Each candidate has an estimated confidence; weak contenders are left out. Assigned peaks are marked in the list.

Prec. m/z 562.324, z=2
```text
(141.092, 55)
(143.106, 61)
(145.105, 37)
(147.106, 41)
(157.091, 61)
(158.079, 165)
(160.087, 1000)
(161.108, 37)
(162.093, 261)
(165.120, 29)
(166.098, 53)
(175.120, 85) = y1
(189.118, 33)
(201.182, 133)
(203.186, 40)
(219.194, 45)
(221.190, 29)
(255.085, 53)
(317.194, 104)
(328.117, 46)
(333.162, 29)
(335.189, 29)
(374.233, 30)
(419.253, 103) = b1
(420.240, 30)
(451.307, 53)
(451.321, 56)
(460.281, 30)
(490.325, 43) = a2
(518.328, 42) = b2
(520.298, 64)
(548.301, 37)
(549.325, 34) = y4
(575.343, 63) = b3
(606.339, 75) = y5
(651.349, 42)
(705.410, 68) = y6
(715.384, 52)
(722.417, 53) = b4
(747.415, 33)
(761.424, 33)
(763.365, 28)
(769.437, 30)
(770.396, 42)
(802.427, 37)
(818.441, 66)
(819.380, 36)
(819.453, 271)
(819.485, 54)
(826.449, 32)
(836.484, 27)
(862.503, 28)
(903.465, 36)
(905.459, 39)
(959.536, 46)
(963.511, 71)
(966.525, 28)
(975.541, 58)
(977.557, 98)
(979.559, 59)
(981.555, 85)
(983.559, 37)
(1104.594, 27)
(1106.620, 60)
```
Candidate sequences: {"(itraq8)-NVGFQVR": "highly likely"}
PTMs: an iTRAQ 8-plex tag on the N-terminus
Chemical formula: C43[13C]7H82N15[15N]O13
Theoretical neutral mass: 1122.6452 Da
Share of listed intensity explained: 12%
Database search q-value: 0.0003

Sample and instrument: Taxon: Mus musculus. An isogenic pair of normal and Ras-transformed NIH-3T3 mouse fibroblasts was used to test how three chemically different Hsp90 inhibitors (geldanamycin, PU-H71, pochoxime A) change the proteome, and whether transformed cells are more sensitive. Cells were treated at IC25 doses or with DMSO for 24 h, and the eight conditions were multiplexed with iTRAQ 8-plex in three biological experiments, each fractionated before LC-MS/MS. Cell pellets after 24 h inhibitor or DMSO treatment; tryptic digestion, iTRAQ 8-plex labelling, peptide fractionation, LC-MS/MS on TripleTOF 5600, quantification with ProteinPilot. Sample conditions: material: cultured fibroblast cells; time: 24 h treatment; medium: DMEM with 10% fetal bovine serum; mixed in run: normal NIH-3T3 and Ras-transformed NIH-3T3 cells treated with vehicle (DMSO), geldanamycin, PU-H71 or pochoxime A. The protease used was trypsin. Instrument | TripleTOF 5600.